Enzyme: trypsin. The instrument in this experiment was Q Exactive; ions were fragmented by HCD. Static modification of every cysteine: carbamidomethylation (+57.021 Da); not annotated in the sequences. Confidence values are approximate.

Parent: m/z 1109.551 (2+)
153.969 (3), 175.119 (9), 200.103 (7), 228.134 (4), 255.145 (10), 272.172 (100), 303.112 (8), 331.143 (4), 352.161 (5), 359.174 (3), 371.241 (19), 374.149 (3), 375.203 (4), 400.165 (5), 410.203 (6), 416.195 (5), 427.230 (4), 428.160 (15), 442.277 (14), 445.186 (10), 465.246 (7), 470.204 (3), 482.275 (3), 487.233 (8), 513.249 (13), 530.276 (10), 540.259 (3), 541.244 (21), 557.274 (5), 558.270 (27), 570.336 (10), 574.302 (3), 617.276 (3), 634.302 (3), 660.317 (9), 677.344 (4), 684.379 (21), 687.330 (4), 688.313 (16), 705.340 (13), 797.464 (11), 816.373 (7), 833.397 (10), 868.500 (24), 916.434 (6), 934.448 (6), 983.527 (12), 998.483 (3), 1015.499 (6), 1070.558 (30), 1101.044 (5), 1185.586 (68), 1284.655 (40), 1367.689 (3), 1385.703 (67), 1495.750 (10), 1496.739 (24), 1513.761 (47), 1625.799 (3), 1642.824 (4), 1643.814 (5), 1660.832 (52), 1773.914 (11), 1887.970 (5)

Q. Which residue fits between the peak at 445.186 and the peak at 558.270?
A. The spacing of 113.084 matches leucine or isoleucine (L/I), whose residue mass is 113.084.

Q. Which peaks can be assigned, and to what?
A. {"y1 +R": 175.119, "y2 +P": 272.172, "y3 +V": 371.241, "y4 +A": 442.277, "y5 +Q": 570.336, "y6 +N": 684.379, "y7 +L": 797.464, "y8 +A": 868.500, "y9 +D": 983.527, "y10 +S": 1070.558, "y11 +D": 1185.586, "y12 +V": 1284.655, "y13 +T": 1385.703, "y14 +Q": 1513.761, "y15 +F": 1660.832, "y16 +L": 1773.914, "y17 +N": 1887.970, "b3 +AAG": 200.103, "b4 +M": 331.143, "b5 +N": 445.186, "b6 +L": 558.270, "b7 +F": 705.340, "b8 +Q": 833.397, "b9 +T": 934.448, "y2-NH3": 255.145, "y13-H2O": 1367.689, "y14-H2O": 1495.750, "y14-NH3": 1496.739, "y15-H2O": 1642.824, "y15-NH3": 1643.814, "b5-NH3": 428.160, "b6-H2O": 540.259, "b6-NH3": 541.244, "b7-H2O": 687.330, "b7-NH3": 688.313, "b8-NH3": 816.373, "b9-H2O": 916.434, "b10-H2O": 1015.499, "a6": 530.276, "a7": 677.344, "precursor-NH3++": 1101.044, "NL internal": 228.134, "GMN internal": 303.112, "MNL internal": 359.174, "AGMN internal": 374.149, "NLF internal": 375.203, "GMNL internal": 416.195, "ALNQ internal": 427.230}

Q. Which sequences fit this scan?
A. AAGMNLFQTVDSDALNQAVPR
Confidence in the match: 0.99

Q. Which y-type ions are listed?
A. y1, y2, y3, y4, y5, y6, y7, y8, y9, y10, y11, y12, y13, y14, y15, y16 and y17.